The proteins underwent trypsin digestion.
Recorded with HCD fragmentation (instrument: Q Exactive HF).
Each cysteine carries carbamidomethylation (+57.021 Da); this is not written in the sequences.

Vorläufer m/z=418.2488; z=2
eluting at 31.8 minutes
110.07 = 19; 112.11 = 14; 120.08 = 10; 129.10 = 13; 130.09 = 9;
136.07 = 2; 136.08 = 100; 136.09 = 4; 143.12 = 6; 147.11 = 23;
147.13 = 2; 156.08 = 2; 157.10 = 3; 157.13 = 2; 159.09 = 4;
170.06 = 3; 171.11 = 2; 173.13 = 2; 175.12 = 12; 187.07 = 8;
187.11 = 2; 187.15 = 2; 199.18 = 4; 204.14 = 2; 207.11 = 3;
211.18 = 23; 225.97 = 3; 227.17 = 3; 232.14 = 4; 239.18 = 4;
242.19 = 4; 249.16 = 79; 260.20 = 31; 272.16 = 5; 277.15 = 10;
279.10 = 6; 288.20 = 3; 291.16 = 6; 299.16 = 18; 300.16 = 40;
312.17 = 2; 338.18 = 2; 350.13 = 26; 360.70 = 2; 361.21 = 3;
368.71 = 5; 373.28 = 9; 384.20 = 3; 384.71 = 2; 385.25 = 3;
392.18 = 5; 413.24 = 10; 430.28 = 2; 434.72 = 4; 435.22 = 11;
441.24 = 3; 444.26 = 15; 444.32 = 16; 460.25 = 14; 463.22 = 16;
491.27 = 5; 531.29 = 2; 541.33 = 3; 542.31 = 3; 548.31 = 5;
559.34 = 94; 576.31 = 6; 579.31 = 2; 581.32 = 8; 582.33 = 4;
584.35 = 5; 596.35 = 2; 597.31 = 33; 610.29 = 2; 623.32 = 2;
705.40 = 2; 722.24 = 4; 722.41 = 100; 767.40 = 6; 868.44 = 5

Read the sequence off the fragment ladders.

Precursor record: m/z 418.2488 | charge 2+ | neutral mass 834.483 Da.

Start at 19.018 (water plus a proton) and follow the y series from the C-terminus:
y1 147.11: +128.09 = K
y2 260.20: +113.09 = L/I
y3 373.28: +113.08 = L/I
y4 444.32: +71.04 = A
y5 559.34: +115.02 = D
y6 722.41: +163.07 = Y
Last y ion to whole peptide (MH+): 113.08 = L/I

Stepping through the b ions from the N-terminus, beginning from a proton (1.007):
b2 277.15: +276.14 = tentatively L/I + Y, order unknown
b3 392.18: +115.03 = D
b4 463.22: +71.04 = A
From the final b ion to the full peptide (MH+, water subtracted): 354.26 = a gap, not read here

The sequence assigned to this spectrum is LYDALLK, and its computed mass is 834.485 Da. Telling L from I takes more than these masses.

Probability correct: 0.99
Fragment ions: 147.11 [y1]; 260.20 [y2]; 373.28 [y3]; 444.32 [y4]; 559.34 [y5]; 722.41 [y6]; 277.15 [b2]; 392.18 [b3]; 463.22 [b4]; 129.10 [y1-H2O]; 130.09 [y1-NH3]; 242.19 [y2-H2O]; 542.31 [y5-NH3]; 249.16 [a2]; 435.22 [a4]; 187.07 [int. DA]; 199.18 [int. LL-CO]; 227.17 [int. LL]; 279.10 [int. YD]; 300.16 [int. DAL]; 350.13 [int. YDA]; 413.24 [int. DALL]; 136.08 [immonium Y]
Probably mixed in: VGIITWHPTAR [z=3] - 157.10 [b2]; 175.12 [y1]; 444.26 [y4]; 581.32 [y5]; 767.40 [y6]; 868.44 [y7]